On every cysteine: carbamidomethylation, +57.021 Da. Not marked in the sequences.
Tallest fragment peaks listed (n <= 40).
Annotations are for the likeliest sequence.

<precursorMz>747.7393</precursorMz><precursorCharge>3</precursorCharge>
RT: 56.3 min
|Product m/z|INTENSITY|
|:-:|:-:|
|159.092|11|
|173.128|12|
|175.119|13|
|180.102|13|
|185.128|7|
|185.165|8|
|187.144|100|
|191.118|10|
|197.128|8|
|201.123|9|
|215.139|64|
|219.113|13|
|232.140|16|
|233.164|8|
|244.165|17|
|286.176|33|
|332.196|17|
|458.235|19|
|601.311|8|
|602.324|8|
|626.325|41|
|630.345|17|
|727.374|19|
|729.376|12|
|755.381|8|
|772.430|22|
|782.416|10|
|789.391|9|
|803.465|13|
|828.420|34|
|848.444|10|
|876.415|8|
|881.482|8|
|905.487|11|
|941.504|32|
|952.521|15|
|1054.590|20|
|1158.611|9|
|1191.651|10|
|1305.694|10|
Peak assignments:
  175.119 y1
  185.128 int(LA)
  187.144 a2
  191.118 int(AF-CO)
  197.128 b2-H2O
  215.139 b2
  219.113 int(AF)
  232.140 y2
  286.176 b3
  332.196 int(LAF)
  458.235 y4
  626.325 y6
  727.374 y7
  828.420 y8
  848.444 y16++
  941.504 y9
  1054.590 y10
  1191.651 y11
  1305.694 y12
Rank 1: TLAFLAATFNHLLTTPAPEGR
Probability correct: 99%
Mods: none; Monoisotopic mass: 2240.1954 Da; Error: +0.3 ppm; Share of listed intensity explained: 67%; Bonds covered: 13 of 20; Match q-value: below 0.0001; Species: Aliivibrio salmonicida; Neutral mass: 2240.196 Da

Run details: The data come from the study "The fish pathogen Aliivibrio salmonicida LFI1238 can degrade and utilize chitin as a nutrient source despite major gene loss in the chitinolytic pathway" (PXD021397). Sample origin: Aliivibrio salmonicida LFI1238. Recorded for this sample: strain: LFI1238; medium: minimal medium with 1% beta-chitin as sole carbon source; time: mid-exponential phase. The proteins had been digested by trypsin. Note that the data were acquired on Q Exactive with HCD fragmentation.